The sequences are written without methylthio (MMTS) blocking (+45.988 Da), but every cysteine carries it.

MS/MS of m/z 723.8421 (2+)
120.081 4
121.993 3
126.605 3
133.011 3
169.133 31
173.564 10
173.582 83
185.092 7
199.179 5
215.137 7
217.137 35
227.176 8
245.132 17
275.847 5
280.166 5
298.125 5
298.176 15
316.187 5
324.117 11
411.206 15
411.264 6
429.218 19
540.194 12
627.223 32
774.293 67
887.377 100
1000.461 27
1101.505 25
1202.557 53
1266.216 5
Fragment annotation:
  324.117 y2 +CR
  540.194 y4 +SE
  627.223 y5 +S
  774.293 y6 +F
  887.377 y7 +L
  1000.461 y8 +I
  1101.505 y9 +T
  1202.557 y10 +T
  245.132 b2 +LM
  429.218 b4-H2O
  217.137 a2
  199.179 internal IL-CO
  227.176 internal IL
  298.176 internal TTI-H2O
  316.187 internal TTI
  120.081 immonium F
Leading candidate: LMTTILFSSECR (0.99)
Mods: only the fixed ones; Molecular formula: C61H103N15O19S3; Monoisotopic mass: 1445.6717 Da; Mass error: -1.4 ppm; Bond coverage: 8 of 11; Observed mass: 1445.670 Da; Residues whose order the peaks leave open: L1-M2, S9-E10, C11-R12

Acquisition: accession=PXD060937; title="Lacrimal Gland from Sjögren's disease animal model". The sample was taken from Mus musculus. The digestion used trypsin. Which instrument and fragmentation? Orbitrap Fusion ETD and HCD.